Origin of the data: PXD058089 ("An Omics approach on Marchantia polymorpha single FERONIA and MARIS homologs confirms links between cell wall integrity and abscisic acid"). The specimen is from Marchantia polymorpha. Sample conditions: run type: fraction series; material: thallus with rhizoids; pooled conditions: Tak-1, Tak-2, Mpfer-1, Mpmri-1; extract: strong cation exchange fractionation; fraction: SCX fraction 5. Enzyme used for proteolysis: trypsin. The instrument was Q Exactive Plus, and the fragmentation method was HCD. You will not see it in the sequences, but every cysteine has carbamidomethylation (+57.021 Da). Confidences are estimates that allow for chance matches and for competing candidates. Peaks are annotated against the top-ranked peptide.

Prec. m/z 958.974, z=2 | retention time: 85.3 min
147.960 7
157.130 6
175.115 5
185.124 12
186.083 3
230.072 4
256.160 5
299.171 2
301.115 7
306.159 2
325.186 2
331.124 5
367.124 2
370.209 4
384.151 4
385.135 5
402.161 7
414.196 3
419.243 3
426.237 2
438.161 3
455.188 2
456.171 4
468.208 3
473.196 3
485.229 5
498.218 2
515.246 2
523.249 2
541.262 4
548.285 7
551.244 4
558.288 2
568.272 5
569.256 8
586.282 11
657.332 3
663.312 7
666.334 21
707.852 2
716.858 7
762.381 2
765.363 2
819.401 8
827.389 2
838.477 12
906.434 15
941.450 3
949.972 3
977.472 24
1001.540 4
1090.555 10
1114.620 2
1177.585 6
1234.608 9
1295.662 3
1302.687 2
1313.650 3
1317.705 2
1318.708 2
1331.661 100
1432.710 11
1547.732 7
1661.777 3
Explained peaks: 306.159 (y2+) | 419.243 (y3+) | 548.285 (y4+) | 663.312 (y5+) | 762.381 (y6+) | 819.401 (y7+) | 906.434 (y8+) | 977.472 (y9+) | 1090.555 (y10+) | 1177.585 (y11+) | 1234.608 (y12+) | 1331.661 (y13+) | 666.334 (y13++) | 1432.710 (y14+) | 716.858 (y14++) | 1547.732 (y15+) | 1661.777 (y16+) | 370.209 (b4+) | 586.282 (b6+) | 827.389 (b9+) | 1313.650 (y13-H2O+) | 657.332 (y13-H2O++) | 707.852 (y14-H2O++) | 765.363 (y15-H2O++) | 468.208 (b5-NH3+) | 568.272 (b6-H2O+) | 569.256 (b6-NH3+) | 558.288 (a6+) | 949.972 (precursor-H2O++) | 299.171 (internal LAN) | 301.115 (internal AND) | 331.124 (internal NDT) | 402.161 (internal ANDT) | 414.196 (internal LAND) | 426.237 (internal PGSLA)
Peptide: ALANDTPGSLASGVDELMR, almost certain
Modified residues: none; Share of listed intensity explained: 73%; Observed mass: 1915.933 Da